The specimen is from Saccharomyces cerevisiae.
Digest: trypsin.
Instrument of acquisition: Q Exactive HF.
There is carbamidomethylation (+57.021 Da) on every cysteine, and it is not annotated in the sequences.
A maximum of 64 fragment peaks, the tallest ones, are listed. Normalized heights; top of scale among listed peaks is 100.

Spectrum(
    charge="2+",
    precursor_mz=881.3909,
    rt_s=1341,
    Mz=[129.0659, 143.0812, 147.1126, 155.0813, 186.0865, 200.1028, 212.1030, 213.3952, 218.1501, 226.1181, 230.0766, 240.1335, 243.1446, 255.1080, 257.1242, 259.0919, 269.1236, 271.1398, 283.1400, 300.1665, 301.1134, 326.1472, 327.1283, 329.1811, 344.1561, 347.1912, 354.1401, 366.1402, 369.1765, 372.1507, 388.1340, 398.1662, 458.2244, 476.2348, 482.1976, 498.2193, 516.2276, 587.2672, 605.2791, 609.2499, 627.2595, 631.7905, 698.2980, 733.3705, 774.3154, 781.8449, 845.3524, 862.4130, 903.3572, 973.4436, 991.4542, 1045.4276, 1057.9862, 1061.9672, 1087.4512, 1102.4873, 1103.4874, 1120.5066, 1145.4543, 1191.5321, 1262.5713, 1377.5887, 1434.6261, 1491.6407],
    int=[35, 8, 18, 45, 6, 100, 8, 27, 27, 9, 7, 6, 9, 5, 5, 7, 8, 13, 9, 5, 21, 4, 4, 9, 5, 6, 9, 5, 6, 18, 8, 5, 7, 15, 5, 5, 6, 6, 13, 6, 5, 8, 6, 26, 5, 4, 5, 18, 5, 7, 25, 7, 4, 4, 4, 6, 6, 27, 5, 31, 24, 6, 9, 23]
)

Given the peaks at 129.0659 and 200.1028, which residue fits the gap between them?
The residue mass of alanine (A) is 71.0371, which matches the gap of 71.0369.

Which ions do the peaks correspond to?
[(200.1028, "b3"), (129.0659, "b2"), (1191.5321, "y10"), (218.1501, "y2"), (1120.5066, "y9"), (733.3705, "y6"), (991.4542, "y8"), (1262.5713, "y11"), (1491.6407, "y14"), (301.1134, "internal-AGGD"), (862.4130, "y7"), (147.1126, "y1"), (476.2348, "y4"), (271.1398, "b4"), (605.2791, "y5"), (1434.6261, "y13"), (243.1446, "a4"), (329.1811, "y3-H2O"), (143.0812, "internal-AA"), (631.7905, "y11(2+)"), (388.1340, "internal-EEE"), (259.0919, "internal-EE"), (973.4436, "y8-H2O"), (230.0766, "internal-GGD"), (458.2244, "y4-H2O"), (516.2276, "internal-EEEK"), (1103.4874, "y9-H2O M+1"), (587.2672, "y5-H2O"), (1377.5887, "y12"), (186.0865, "internal-AGG"), (1102.4873, "y9-H2O"), (347.1912, "y3"), (482.1976, "b7-H2O"), (257.1242, "internal-AAGG"), (781.8449, "y15(2+)")]

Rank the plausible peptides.
GAAAGGDAAEEEKEEEAK - high

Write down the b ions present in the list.
b2, b3 and b4.